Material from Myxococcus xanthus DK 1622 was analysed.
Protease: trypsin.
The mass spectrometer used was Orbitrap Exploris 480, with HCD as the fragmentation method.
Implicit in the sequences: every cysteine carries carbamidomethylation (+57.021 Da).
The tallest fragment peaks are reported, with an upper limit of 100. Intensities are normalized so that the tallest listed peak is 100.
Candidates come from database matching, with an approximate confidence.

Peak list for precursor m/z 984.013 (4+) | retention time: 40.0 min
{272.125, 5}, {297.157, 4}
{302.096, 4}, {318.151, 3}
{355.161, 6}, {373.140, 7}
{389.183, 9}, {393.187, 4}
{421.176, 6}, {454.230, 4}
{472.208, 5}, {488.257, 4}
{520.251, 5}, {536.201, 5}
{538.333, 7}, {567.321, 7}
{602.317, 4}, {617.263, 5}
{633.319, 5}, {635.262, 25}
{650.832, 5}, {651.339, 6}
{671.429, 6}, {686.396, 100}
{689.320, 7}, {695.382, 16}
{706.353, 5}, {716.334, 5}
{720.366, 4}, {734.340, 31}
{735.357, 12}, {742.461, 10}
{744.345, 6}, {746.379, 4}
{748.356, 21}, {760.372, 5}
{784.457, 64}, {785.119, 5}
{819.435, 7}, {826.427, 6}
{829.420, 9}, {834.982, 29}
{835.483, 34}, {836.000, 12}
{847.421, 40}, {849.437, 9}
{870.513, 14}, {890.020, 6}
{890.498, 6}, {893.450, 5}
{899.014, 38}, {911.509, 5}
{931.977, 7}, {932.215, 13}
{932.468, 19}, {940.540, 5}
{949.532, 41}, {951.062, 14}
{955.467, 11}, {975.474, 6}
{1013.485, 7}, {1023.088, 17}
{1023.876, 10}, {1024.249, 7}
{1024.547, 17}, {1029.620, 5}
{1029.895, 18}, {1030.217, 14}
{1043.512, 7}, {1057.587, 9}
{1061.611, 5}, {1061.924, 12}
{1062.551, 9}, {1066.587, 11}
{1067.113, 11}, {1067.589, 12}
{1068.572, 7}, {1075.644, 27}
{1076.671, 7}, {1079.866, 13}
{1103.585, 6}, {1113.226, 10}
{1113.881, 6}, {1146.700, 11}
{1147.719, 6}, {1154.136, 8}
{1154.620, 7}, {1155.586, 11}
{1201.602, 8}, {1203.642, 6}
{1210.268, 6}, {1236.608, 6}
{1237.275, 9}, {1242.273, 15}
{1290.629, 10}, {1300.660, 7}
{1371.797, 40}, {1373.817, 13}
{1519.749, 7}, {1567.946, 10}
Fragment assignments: 671.429 [y6], 742.461 [y7], 1075.644 [y10], 1371.797 [y14], 686.396 [y14 2+], 784.457 [y16 2+], 834.982 [y17 2+], 870.513 [y18 2+], 899.014 [y19 2+], 949.532 [y20 2+], 1023.088 [y21 2+], 1066.587 [y22 2+], 1154.620 [y34 3+], 272.125 [b3], 472.208 [b5], 635.262 [b6], 734.340 [b7], 847.421 [b8], 1300.660 [b13], 890.020 [y19-H2O 2+], 890.498 [y19-NH3 2+], 940.540 [y20-H2O 2+], 1057.587 [y22-H2O 2+], 617.263 [b6-H2O], 716.334 [b7-H2O], 829.420 [b8-H2O], 297.157 [internal PGAA], 355.161 [internal PAAD], 373.140 [internal DGAE], 421.176 [internal GAEY], 454.230 [internal PAADV], 835.483 [y17 2+ 13C]
Proposed peptides:
#1 VDGAEYVLPAADVLQMESFTGATPVPGAAPHVAGLVQVR (90%)
Mods: none
Molecular formula: C176H278N46O54S
Intensity explained: 52%
Backbone bonds with an ion: 17 of 38
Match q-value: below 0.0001
Organism: Myxococcus xanthus
Neutral mass: 3932.023 Da
Residues the ladder does not order: V1-G3, A4-E5, P9-V13, L14-E17, P24-V25, P26-A29, P30-V32, G34-R39